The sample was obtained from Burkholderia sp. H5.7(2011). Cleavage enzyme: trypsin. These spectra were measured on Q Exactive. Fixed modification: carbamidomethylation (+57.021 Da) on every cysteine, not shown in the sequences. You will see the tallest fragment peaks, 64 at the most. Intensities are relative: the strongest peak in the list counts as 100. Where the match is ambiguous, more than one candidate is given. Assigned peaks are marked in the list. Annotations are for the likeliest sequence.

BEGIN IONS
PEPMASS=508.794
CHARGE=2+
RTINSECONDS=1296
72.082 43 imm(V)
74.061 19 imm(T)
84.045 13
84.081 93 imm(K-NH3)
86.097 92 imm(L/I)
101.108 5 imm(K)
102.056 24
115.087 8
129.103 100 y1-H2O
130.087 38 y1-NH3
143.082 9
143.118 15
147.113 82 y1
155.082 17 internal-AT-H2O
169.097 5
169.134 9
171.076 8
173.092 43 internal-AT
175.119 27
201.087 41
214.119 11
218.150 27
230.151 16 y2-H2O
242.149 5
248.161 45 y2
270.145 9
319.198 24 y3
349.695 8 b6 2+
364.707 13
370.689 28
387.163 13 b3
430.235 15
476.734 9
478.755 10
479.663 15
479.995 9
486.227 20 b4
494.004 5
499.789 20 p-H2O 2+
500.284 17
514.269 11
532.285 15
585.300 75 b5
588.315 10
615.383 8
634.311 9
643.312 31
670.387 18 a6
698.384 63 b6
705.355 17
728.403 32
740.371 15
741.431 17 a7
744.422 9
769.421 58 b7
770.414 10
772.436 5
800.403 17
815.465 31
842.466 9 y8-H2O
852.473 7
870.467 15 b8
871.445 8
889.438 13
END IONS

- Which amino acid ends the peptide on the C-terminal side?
  Lysine (K)

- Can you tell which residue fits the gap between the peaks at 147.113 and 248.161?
  A gap of 101.048 fits threonine (T), residue mass 101.048.

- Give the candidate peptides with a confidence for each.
  RDDVVIATK 99%

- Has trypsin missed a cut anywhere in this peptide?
  Missed cleavage count: 1; located after R1.

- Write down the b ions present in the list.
  b3, b4, b5, b6, b7 and b8.

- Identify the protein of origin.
  Aldo/keto reductase (VL15_32230, A0A0J5WEM5, Burkholderia cepacia), residues 80 to 88 (not unique: other genes encoding it, 16).

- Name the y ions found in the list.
  y1, y2 and y3.